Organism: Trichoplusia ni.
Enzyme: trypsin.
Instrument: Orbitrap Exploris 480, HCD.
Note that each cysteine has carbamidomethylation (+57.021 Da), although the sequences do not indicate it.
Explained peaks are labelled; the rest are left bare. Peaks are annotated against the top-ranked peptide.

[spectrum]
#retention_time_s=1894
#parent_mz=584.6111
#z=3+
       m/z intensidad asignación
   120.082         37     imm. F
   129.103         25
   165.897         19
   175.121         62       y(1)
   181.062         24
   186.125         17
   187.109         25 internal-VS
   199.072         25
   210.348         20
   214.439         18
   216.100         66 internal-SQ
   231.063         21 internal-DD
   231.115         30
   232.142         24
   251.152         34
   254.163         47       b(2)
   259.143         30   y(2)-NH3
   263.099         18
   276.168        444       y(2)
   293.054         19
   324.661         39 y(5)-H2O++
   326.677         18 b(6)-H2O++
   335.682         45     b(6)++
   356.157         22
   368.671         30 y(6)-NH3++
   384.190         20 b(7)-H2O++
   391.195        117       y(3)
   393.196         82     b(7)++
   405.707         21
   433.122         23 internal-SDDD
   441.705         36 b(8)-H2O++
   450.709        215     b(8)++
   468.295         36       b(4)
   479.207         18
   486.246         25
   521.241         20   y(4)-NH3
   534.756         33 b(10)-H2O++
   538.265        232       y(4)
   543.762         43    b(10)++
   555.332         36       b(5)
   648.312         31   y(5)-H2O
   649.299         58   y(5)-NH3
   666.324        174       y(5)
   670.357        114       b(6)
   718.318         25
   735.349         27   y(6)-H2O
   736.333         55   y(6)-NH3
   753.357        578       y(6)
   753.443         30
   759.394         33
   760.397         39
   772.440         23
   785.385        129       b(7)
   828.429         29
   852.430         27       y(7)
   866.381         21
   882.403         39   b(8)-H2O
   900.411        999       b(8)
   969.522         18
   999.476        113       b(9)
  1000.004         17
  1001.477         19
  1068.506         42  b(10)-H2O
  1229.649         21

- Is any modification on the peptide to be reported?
  No reportable modification.

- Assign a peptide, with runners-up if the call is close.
  PRLTSDDDVSQFDTR (0.99)

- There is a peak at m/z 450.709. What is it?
  At m/z 450.709: b(8)++, corresponding to the first 8 residues (PRLTSDDD), charge 2+.